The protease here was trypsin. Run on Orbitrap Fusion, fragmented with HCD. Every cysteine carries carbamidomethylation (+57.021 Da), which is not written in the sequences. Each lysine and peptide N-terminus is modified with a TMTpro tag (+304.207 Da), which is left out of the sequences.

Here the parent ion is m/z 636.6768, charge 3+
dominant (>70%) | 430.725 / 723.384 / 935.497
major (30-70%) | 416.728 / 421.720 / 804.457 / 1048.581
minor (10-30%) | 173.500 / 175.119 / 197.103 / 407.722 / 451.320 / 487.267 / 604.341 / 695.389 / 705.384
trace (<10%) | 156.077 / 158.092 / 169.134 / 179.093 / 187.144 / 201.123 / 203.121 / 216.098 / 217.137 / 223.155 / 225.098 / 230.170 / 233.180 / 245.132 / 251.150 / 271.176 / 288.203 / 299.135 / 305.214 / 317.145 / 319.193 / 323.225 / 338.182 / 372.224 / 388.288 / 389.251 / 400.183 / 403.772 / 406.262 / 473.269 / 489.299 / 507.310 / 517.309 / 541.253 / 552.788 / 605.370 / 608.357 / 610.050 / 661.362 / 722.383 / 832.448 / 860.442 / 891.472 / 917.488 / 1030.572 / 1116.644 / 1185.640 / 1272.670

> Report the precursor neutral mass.
Multiplying (m/z − 1.00728) by 3 gives a neutral mass of 1907.009 Da.

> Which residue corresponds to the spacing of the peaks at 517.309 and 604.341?
The interval measures 87.032 and matches serine (S), residue mass 87.032.

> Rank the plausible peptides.
1) TTESHLMVTSQTLR - firm

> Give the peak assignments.
158.092 (y_1-17), 175.119 (y_1), 197.103 (internal SH-28), 201.123 (internal VT), 216.098 (internal SQ), 217.137 (internal LM-28), 223.155 (internal HL-28), 225.098 (internal SH), 245.132 (internal LM), 251.150 (internal HL), 271.176 (y_2-17), 288.203 (y_2), 299.135 (internal TSQ-18), 305.214 (tag ion), 317.145 (internal TSQ), 338.182 (internal SHL), 372.224 (y_3-17), 389.251 (y_3), 406.262 (b_1), 421.720 (b_5-18^2), 430.725 (b_5^2), 487.267 (b_6^2), 489.299 (b_2-18), 507.310 (b_2), 517.309 (y_4), 552.788 (b_7^2), 604.341 (y_5), 608.357 (a_3), 695.389 (a_4), 705.384 (y_6), 723.384 (b_4), 804.457 (y_7), 832.448 (a_5), 860.442 (b_5), 917.488 (y_8-18), 935.497 (y_8), 1030.572 (y_9-18), 1048.581 (y_9), 1185.640 (y_10), 1272.670 (y_11)

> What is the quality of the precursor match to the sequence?
Calculated m/z 636.6775 implies an error of -1.1 ppm.